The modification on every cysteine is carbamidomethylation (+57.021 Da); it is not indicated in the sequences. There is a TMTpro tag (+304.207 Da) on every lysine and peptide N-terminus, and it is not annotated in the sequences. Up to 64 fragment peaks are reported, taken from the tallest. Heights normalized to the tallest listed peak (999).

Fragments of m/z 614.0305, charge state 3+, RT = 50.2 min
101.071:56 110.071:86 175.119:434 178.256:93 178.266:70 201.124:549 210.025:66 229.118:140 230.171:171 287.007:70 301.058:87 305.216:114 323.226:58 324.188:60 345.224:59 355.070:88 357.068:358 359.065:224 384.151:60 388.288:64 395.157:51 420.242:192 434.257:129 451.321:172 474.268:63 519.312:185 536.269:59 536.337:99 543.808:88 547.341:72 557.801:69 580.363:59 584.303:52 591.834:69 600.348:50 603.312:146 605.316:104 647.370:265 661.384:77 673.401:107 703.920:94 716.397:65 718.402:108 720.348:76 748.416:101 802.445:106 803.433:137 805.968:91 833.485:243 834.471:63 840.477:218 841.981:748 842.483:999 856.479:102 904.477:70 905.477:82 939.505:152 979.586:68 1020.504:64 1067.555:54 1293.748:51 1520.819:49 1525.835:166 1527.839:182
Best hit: EINSLSGKLDR, firm, 99%
Modified residues: only the fixed ones
Calculated mass: 1839.0711 Da
Precursor error: -0.8 ppm
Bond coverage: 6 of 10
Assignments: y1 175.119, y6 979.586, y9 1293.748, y9²⁺ 647.370, y10²⁺ 703.920, b1 434.257, b2 547.341, b3 661.384, b4 748.416, b10²⁺ 833.485, intact tag 305.216
Probably co-isolated: DVQATDTSIEELGR (3+, m/z 613.32): y3 345.224, y4 474.268, b2 519.312, y5 603.312, y6 716.397, b4 718.402, y8 904.477

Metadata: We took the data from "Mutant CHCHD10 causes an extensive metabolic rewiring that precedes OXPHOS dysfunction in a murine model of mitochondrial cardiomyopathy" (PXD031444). Sampled organism(s): Mus musculus. The sample: material: heart. Digestion protease: trypsin. The measurements used Orbitrap Fusion Lumos as the mass spectrometer and HCD for fragmentation.